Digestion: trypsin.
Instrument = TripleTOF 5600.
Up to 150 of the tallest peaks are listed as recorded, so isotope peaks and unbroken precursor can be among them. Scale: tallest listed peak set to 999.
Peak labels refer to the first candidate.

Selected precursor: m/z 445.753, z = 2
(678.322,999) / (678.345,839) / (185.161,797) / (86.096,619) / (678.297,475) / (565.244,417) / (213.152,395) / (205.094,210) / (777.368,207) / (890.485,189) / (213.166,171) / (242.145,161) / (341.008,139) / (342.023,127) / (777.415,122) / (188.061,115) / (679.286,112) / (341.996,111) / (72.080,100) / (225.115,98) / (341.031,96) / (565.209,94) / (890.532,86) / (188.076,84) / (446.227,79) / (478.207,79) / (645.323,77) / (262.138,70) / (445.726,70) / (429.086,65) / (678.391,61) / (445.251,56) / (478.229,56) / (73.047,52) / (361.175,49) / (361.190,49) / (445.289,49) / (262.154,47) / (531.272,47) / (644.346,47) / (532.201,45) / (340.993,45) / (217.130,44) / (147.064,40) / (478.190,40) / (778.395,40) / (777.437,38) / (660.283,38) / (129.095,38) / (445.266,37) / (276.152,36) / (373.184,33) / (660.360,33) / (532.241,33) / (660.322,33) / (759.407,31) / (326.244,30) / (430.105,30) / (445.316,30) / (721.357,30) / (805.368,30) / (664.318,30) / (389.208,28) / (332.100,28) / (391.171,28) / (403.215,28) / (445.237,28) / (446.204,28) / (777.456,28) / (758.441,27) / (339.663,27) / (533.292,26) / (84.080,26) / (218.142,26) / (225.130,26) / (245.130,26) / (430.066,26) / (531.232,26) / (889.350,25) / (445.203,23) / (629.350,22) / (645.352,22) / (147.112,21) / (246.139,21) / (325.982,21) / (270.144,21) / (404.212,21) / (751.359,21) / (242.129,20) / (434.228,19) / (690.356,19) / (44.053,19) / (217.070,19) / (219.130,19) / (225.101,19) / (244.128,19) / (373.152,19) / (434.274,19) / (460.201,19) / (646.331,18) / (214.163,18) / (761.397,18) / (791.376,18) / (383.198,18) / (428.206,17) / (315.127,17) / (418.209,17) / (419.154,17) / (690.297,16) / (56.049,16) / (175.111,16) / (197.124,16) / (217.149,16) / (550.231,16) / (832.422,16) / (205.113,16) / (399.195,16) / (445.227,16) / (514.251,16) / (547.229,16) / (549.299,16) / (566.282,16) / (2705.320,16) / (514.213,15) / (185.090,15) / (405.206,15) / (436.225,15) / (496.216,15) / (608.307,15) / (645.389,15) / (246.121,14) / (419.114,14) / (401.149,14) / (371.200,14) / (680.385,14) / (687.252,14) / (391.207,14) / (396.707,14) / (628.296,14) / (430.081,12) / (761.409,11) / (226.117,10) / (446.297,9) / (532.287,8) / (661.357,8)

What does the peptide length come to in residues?
8 residues in total.

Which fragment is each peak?
Imm-V at 72.080, Imm-K-NH3 at 84.080, Imm-L/I at 86.096, y1 at 147.112, a2 at 185.161, b2 at 213.166, y2-H2O at 244.128, y2 at 262.138, b3 at 326.244, y6++ at 339.663, y3-H2O at 373.184, y7++ at 389.208, y3 at 391.171, y4-H2O at 460.201, y4 at 478.207, y5-H2O at 547.229, y5 at 565.244, b6 at 629.350, y6-H2O at 660.322, y6 at 678.322, y7-H2O at 759.407, y7 at 777.415, p at 890.485

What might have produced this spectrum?
1. IVLSSEDK (near certain, 99%)